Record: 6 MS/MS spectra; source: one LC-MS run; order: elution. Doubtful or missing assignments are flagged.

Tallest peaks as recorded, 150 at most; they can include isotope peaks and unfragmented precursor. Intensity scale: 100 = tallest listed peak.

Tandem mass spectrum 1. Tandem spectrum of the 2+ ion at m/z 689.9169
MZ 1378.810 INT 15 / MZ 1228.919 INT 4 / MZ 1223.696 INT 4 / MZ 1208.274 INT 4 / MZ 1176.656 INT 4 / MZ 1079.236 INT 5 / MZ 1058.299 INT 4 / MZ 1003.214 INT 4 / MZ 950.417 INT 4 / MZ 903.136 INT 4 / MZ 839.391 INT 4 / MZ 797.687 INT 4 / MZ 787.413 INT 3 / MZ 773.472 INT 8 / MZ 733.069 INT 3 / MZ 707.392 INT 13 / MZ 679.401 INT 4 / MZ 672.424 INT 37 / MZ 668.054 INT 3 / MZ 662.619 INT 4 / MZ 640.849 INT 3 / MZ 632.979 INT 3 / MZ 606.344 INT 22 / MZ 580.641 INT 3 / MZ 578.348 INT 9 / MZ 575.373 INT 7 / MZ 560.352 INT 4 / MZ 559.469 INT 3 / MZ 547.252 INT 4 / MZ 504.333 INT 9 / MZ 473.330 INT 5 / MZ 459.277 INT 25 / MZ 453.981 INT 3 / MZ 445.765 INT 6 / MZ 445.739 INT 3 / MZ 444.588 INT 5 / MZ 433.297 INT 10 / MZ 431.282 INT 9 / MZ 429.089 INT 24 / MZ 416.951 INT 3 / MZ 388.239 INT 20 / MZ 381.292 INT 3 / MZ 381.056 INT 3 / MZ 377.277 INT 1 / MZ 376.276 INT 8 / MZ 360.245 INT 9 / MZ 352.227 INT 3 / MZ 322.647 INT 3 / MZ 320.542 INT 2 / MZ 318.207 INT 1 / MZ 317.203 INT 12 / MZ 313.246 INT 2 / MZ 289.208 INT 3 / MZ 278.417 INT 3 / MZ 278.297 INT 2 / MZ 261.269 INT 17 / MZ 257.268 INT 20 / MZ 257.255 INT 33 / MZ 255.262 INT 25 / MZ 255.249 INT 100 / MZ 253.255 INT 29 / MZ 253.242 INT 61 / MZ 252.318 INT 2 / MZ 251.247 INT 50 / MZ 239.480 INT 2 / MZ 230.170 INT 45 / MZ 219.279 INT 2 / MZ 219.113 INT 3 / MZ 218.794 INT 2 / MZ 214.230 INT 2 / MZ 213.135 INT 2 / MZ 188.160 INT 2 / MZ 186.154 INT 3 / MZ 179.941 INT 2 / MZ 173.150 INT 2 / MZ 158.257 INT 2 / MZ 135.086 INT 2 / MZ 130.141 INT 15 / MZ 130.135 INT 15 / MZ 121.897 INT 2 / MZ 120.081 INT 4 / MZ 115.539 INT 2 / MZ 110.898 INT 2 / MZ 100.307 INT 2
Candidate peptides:
1) [TMT6plex]-SAAFTPAAGK[TMT6plex], strong
Ions assigned: F immonium 120.081 | reporter ion 130.135 | reporter ion 130.141 | tag ion 230.170 | a1 289.208 | b1 317.203 | b1 iso1 318.207 | a2 360.245 | y1 376.276 | y1 iso1 377.277 | b2 388.239 | a3 431.282 | y2 433.297 | b3 459.277 | y3 504.333 | y4 575.373 | a4 578.348 | b4 606.344 | y5 672.424 | a5 679.401 | b5 707.392 | y6 773.472 | p 1378.810

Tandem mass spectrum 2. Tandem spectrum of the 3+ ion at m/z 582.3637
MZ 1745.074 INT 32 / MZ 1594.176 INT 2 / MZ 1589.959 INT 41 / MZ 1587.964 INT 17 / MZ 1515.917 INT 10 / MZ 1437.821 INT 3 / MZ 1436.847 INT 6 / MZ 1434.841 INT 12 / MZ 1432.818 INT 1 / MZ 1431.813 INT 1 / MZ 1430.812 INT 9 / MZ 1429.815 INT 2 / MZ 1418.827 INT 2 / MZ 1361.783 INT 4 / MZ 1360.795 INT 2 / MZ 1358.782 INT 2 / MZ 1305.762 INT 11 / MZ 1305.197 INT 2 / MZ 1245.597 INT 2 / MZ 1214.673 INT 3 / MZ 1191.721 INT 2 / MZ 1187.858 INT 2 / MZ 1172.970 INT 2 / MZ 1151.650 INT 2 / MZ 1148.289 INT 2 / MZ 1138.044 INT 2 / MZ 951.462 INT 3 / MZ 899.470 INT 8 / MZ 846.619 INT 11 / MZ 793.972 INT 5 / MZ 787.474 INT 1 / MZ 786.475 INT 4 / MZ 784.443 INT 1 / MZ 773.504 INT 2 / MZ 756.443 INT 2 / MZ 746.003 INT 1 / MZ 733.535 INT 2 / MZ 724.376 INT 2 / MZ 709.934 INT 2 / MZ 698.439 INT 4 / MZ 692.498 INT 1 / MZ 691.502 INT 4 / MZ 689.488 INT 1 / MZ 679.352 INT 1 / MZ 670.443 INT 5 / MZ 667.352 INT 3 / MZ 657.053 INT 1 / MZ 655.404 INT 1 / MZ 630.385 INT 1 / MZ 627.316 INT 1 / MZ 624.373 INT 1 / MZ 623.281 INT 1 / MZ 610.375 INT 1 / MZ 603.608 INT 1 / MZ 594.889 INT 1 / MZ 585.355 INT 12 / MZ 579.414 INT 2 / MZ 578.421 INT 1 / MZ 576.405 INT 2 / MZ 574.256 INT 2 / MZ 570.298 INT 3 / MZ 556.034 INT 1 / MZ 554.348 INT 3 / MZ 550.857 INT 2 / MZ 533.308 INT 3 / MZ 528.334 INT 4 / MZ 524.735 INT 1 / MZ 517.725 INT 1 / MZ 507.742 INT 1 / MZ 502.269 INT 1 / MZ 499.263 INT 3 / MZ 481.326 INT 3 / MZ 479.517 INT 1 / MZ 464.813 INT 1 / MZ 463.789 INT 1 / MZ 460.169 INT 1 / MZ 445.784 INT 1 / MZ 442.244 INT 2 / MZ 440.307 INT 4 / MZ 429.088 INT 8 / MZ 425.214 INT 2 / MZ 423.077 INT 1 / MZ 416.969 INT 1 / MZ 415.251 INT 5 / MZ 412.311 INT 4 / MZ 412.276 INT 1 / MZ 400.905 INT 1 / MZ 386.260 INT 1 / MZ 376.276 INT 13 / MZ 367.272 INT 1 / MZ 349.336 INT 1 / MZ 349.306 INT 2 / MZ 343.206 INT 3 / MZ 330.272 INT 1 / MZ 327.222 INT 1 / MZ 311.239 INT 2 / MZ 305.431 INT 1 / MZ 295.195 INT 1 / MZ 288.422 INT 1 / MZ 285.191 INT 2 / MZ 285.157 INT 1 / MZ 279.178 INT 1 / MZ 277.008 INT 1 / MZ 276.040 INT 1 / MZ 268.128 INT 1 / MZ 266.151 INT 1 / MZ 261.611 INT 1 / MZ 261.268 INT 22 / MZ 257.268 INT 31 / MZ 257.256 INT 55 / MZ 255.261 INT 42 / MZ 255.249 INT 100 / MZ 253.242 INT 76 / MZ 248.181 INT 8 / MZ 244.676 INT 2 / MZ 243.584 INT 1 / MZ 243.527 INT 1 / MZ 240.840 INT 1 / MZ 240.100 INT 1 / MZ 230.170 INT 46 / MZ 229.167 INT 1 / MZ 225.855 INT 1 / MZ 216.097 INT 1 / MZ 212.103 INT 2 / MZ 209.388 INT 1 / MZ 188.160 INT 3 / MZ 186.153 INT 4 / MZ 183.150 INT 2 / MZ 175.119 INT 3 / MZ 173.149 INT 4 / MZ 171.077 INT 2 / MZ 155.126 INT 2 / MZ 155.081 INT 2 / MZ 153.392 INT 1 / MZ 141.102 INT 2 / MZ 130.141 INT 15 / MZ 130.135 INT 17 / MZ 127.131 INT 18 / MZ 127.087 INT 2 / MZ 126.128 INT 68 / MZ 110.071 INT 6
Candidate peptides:
1) [TMT6plex]-PINTEDLK[TMT6plex]K[TMT6plex], strong
Ions assigned: reporter ion 126.128 | reporter ion 127.131 | reporter ion 130.135 | reporter ion 130.141 | tag ion 230.170 | b1 327.222 | y2++ 367.272 | y1 376.276 | a2 412.311 | b2 440.307 | y4++ 481.326 | b3 554.348 | b4 655.404 | y8++ 709.934 | y2 733.535 | a5 756.443 | b5 784.443 | y3 846.619 | b6 899.470 | y6 1191.721 | y7 1305.762 | p 1745.074

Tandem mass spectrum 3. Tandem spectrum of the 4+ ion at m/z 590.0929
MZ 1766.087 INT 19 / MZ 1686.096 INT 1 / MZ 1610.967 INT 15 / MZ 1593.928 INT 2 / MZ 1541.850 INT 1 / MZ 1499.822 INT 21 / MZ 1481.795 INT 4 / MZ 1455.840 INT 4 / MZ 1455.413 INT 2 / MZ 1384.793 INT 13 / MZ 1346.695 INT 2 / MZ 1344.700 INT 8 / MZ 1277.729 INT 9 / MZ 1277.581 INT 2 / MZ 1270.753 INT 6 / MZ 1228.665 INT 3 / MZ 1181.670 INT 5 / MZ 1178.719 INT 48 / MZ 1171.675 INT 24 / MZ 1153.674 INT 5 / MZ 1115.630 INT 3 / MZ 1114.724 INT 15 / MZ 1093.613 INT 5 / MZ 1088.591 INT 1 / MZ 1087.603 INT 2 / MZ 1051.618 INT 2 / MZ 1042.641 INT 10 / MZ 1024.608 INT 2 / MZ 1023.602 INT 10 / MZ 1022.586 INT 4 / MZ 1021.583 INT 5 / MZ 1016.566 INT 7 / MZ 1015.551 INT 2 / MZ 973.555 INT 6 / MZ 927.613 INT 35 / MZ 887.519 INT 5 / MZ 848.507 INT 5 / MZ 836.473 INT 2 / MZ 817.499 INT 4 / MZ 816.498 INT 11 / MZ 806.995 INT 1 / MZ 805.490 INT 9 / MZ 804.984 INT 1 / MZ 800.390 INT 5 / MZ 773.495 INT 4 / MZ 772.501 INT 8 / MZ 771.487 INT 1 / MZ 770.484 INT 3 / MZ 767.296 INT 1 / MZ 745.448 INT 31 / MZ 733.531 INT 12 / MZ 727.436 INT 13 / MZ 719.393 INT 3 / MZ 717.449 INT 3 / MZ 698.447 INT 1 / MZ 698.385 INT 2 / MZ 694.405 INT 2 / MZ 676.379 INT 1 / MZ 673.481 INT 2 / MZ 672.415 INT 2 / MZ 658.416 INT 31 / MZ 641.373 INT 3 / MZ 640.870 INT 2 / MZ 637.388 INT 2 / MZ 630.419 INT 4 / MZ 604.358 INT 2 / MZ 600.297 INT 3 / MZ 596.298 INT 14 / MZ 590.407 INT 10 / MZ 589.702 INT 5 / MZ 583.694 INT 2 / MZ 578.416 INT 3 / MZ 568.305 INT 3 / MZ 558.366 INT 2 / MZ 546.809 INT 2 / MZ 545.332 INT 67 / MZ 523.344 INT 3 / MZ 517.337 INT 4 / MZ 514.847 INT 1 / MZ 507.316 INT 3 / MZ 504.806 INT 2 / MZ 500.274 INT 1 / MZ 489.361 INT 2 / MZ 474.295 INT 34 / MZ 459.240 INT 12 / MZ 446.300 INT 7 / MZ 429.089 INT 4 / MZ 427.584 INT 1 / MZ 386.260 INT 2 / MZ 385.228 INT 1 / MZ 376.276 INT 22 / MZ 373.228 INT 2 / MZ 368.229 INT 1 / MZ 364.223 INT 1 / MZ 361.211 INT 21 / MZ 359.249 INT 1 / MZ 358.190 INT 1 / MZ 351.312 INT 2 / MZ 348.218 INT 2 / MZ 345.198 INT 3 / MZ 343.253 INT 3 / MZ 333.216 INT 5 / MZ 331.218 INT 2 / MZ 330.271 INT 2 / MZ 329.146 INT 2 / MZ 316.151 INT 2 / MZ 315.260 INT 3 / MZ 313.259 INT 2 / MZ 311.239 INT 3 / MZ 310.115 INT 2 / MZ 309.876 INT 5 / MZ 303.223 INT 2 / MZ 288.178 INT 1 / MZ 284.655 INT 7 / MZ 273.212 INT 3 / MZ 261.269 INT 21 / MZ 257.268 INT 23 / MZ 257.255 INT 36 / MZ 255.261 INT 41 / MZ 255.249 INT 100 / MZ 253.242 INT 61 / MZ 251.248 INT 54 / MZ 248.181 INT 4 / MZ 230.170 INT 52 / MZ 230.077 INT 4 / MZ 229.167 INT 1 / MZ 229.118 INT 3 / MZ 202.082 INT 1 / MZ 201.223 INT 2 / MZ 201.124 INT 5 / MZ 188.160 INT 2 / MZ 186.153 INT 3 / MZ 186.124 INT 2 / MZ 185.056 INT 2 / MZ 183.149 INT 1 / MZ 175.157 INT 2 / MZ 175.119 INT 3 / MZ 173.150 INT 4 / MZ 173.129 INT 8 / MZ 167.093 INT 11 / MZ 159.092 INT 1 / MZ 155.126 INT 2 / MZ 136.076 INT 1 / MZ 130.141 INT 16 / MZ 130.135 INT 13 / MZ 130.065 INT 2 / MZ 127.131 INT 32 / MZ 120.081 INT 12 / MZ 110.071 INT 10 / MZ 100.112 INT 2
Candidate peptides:
1) [TMT6plex]-MIALSIDNVEDH[Carbamidomethyl]K[TMT6plex]K[TMT6plex], moderate
Ions assigned: H immonium 110.071 | reporter ion 127.131 | reporter ion 130.135 | reporter ion 130.141 | tag ion 230.170 | y3+++ 309.876 | internal SID 316.151 | internal DNV 329.146 | a1 333.216 | y4+++ 348.218 | y1-NH3 359.249 | b1 361.211 | y1 376.276 | a2 446.300 | b2 474.295 | a3 517.337 | b3 545.332 | a4 630.419 | b4 658.416 | a5 717.449 | b5-H2O 727.436 | y2 733.531 | b5 745.448 | y3 927.613 | b7 973.555 | y4 1042.641 | b8 1087.603 | y5-H2O 1153.674 | y5 1171.675 | y6 1270.753 | y7 1384.793 | y8 1499.822

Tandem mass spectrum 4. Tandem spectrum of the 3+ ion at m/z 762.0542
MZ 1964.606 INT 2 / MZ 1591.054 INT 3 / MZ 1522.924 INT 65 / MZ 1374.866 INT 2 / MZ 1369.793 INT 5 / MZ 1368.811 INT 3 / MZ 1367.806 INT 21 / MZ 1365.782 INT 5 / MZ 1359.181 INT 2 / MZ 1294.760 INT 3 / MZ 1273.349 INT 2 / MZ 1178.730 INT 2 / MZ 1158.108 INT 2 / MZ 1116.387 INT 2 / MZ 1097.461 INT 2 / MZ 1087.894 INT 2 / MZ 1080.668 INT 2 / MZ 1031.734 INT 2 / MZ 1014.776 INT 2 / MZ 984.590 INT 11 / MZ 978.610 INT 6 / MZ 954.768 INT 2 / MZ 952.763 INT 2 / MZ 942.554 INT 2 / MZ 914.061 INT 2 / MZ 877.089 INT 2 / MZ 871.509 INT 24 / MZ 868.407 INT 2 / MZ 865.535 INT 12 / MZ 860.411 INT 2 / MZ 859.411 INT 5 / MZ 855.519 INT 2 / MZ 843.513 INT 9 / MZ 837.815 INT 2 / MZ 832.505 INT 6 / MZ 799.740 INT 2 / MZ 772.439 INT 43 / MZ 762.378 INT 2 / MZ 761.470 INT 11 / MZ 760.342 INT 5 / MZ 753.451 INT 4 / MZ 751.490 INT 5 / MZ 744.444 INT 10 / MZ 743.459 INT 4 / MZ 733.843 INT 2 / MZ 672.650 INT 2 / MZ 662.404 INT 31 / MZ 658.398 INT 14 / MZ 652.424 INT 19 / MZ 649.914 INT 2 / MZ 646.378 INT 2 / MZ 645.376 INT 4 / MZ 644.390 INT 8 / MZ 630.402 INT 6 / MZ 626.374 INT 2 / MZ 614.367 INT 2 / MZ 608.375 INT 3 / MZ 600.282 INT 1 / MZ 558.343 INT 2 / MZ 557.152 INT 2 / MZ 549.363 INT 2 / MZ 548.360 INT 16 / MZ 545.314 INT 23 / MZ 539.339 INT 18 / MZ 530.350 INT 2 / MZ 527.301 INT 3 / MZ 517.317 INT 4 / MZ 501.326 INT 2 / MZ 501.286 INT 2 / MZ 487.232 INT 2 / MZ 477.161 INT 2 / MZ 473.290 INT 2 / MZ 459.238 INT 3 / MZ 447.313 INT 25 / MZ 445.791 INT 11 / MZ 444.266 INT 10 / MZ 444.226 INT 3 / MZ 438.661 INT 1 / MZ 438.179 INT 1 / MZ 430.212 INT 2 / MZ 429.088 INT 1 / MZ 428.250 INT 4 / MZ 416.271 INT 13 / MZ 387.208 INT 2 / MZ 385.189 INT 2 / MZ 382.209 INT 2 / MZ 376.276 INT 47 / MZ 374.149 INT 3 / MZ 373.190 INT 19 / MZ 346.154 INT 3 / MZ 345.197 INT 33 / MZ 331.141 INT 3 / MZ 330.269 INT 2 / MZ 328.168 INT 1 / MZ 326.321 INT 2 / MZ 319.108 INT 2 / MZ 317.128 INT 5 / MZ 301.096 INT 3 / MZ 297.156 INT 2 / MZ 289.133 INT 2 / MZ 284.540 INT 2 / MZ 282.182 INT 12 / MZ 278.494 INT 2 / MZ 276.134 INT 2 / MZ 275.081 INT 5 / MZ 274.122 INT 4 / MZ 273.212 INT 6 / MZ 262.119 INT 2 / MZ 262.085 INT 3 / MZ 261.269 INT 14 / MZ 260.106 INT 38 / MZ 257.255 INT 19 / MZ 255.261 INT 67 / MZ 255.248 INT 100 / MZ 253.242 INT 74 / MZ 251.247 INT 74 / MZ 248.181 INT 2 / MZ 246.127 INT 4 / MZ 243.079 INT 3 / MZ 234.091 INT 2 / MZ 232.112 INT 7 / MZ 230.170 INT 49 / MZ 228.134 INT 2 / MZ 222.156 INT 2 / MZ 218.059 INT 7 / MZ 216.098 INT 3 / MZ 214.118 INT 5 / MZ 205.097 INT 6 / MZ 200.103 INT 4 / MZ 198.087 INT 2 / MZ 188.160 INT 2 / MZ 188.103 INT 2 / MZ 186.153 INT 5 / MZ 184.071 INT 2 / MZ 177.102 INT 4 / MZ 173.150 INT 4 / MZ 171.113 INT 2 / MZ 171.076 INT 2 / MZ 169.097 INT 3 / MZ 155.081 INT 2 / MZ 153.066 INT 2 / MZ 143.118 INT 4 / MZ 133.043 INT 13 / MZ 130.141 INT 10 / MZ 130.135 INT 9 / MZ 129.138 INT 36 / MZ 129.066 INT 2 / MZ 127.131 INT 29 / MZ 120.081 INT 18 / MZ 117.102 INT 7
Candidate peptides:
1) VC[Carbamidomethyl]LLGC[Carbamidomethyl]GVC[Carbamidomethyl]TGFGAAVNTAK[TMT6plex], strong
Ions assigned: F immonium 120.081 | reporter ion 127.131 | reporter ion 129.138 | reporter ion 130.135 | reporter ion 130.141 | C(cam) immonium 133.043 | internal GAA 200.103 | tag ion 230.170 | a2 232.112 | b2 260.106 | internal GFG 262.119 | internal GC[Carbamidomethyl]G 275.081 | internal FGA 276.134 | internal C[Carbamidomethyl]TG-H2O 301.096 | internal C[Carbamidomethyl]GV 317.128 | internal C[Carbamidomethyl]TG 319.108 | internal LGC[Carbamidomethyl] 331.141 | a3 345.197 | b3 373.190 | internal GC[Carbamidomethyl]GV 374.149 | y1 376.276 | internal C[Carbamidomethyl]LL 387.208 | internal C[Carbamidomethyl]LLG 444.226 | y2 447.313 | internal C[Carbamidomethyl]GVC[Carbamidomethyl] 477.161 | y3-H2O 530.350 | y9-H2O++ 545.314 | y3 548.360 | y3 iso1 549.363 | y4-H2O 644.390 | y4-NH3 645.376 | y4-NH3 iso1 646.378 | y4 662.404 | y5-H2O 743.459 | y5-NH3 744.444 | b7 760.342 | y6 832.505 | b8 859.411 | b8 iso1 860.411 | y8-H2O 942.554

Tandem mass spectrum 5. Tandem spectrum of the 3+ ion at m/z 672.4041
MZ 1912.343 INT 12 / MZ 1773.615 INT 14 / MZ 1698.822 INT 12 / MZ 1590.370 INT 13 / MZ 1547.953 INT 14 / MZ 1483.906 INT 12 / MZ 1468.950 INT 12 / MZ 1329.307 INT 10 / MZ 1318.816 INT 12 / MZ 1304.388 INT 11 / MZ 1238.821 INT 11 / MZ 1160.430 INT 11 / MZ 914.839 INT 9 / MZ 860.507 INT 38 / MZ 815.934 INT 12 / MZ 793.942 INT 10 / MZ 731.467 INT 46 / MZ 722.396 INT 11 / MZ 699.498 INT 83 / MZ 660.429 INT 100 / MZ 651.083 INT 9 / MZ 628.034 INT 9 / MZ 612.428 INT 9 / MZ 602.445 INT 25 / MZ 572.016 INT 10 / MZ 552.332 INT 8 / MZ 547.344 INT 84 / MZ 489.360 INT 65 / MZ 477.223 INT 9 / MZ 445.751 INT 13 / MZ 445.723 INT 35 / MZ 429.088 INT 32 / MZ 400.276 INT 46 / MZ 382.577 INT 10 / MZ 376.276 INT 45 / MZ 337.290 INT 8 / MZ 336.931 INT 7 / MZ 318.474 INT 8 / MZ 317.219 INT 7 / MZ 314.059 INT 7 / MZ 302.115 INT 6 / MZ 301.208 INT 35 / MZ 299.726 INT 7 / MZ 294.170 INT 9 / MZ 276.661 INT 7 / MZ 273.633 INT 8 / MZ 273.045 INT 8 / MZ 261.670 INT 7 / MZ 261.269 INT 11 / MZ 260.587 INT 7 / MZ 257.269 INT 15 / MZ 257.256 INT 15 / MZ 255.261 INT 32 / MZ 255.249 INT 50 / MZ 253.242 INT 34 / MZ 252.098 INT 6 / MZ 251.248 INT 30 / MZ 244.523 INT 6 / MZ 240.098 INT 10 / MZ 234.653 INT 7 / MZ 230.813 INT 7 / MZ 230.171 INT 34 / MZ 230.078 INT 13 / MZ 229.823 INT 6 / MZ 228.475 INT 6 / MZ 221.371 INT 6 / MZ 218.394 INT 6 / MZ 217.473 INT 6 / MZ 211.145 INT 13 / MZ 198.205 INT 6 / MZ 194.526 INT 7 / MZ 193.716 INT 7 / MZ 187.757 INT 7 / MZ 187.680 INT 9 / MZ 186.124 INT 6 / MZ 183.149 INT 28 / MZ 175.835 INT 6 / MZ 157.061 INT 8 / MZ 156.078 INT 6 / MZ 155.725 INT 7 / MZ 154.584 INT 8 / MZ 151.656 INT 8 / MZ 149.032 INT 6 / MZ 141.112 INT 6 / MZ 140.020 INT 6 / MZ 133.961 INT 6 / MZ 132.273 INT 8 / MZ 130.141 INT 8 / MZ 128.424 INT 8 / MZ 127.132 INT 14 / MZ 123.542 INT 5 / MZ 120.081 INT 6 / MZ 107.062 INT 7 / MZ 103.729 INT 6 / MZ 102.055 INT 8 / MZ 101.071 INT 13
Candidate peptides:
1) [TMT6plex]-AVFLAEQN[Deamidated]NVPILK[TMT6plex], weak
2) [TMT6plex]-AVFLAEQNN[Deamidated]VPILK[TMT6plex], weak
3) [TMT6plex]-AVFLAEQ[Deamidated]NNVPILK[TMT6plex], very weak
Ions assigned, assuming the first: Q immonium 101.071 | E immonium 102.055 | F immonium 120.081 | reporter ion 127.132 | reporter ion 130.141 | tag ion 230.171 | b1 301.208 | y1 376.276 | b2 400.276 | y2 489.360 | b3 547.344 | y3 602.445 | b4 660.429 | y4 699.498 | b5 731.467 | b6 860.507

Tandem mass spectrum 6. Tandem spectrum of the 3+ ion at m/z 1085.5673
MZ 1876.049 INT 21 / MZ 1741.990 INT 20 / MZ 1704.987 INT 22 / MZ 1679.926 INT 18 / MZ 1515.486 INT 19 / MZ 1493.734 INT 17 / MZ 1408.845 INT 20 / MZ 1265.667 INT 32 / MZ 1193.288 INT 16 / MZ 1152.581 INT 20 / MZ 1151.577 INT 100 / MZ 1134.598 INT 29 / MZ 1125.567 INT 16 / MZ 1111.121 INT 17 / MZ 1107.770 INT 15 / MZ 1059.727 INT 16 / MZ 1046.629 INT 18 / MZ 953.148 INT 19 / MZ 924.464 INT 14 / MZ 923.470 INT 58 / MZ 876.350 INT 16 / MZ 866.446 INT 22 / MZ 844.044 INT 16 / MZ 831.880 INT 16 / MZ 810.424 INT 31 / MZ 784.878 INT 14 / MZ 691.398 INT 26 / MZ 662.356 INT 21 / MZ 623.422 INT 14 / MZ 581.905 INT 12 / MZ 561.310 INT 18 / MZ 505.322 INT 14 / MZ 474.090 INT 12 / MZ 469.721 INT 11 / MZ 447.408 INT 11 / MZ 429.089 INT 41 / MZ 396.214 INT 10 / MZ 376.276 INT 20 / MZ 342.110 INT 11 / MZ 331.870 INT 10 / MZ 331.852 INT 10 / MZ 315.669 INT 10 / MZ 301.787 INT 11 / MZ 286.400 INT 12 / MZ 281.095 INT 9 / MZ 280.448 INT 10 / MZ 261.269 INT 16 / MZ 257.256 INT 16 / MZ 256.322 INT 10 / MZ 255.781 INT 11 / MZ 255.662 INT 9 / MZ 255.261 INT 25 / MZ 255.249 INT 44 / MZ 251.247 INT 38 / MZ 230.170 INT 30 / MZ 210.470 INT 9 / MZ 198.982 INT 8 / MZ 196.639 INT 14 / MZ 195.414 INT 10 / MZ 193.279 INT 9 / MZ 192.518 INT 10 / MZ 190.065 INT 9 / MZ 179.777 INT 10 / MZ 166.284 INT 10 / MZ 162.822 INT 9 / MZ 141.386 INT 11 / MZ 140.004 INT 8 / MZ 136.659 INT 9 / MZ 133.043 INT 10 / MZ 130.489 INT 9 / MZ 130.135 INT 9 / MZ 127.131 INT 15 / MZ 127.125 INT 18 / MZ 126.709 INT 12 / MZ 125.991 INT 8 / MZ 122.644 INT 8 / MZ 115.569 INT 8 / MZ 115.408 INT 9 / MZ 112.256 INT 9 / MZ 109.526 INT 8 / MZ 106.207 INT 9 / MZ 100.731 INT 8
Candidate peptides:
1) [TMT6plex]-TTETFGGIDILC[Carbamidomethyl]NNAGILNESIWEK[TMT6plex] at M+1, strong
Ions assigned: reporter ion 127.125 | reporter ion 127.131 | reporter ion 130.135 | C(cam) immonium 133.043 | tag ion 230.170 | y1 376.276 | y2 505.322 | b3 561.310 | b4 662.356 | y3 691.398 | b6 866.446 | b7 923.470 | y7 1134.598 | b9 1151.577 | b9 iso1 1152.581

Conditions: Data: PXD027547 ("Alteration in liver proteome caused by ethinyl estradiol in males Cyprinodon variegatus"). Source organism: Cyprinodon variegatus. The sample: run type: fraction series; material: liver; sex: male; TMT mix: 5 ethinyl estradiol 100 ng/L pools and 5 solvent control (DMSO) pools; time: 7 days exposure. Peptides were produced with trypsin as the protease. Spectrometer: LTQ Orbitrap Elite.